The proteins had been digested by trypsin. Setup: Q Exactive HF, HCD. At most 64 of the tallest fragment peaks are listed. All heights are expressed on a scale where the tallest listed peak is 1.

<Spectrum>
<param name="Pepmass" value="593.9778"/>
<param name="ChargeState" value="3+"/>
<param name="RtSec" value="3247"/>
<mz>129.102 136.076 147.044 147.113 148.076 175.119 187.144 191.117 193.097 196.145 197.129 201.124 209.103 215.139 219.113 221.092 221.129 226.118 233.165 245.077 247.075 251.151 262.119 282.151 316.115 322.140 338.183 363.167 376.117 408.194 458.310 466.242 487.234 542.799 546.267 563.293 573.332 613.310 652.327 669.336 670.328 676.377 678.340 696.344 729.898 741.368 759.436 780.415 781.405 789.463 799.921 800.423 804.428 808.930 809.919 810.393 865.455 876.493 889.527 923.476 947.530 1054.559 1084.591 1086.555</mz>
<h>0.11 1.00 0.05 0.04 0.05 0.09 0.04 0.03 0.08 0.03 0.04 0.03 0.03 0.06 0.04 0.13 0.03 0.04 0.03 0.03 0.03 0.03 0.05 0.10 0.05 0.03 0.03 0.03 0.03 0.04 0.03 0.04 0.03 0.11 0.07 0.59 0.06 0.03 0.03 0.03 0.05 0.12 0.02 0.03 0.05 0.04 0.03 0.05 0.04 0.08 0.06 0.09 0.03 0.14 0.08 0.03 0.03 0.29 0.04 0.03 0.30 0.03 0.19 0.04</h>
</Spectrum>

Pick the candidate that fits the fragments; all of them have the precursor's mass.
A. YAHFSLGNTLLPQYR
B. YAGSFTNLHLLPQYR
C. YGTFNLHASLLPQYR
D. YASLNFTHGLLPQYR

C - YGTFNLHASLLPQYR. b and y ions matched to peaks: 8 for A, 8 for B, 16 for C and 13 for D.

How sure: secure, 99%
Peaks accounted for: [(175.119, "y1"), (338.183, "y2"), (466.242, "y3"), (563.293, "y4"), (282.151, "y4++"), (676.377, "y5"), (789.463, "y6"), (876.493, "y7"), (947.530, "y8"), (1084.591, "y9"), (542.799, "y9++"), (729.898, "y12++"), (780.415, "y13++"), (808.930, "y14++"), (221.092, "b2"), (322.140, "b3"), (546.267, "y4-NH3"), (799.921, "y14-H2O++"), (800.423, "y14-NH3++"), (408.194, "b7-H2O++"), (487.234, "b9-H2O++"), (193.097, "a2"), (201.124, "SL internal"), (209.103, "HA internal"), (226.118, "PQ internal"), (251.151, "LH internal"), (262.119, "FN internal"), (363.167, "TFN internal"), (136.076, "Y immonium")]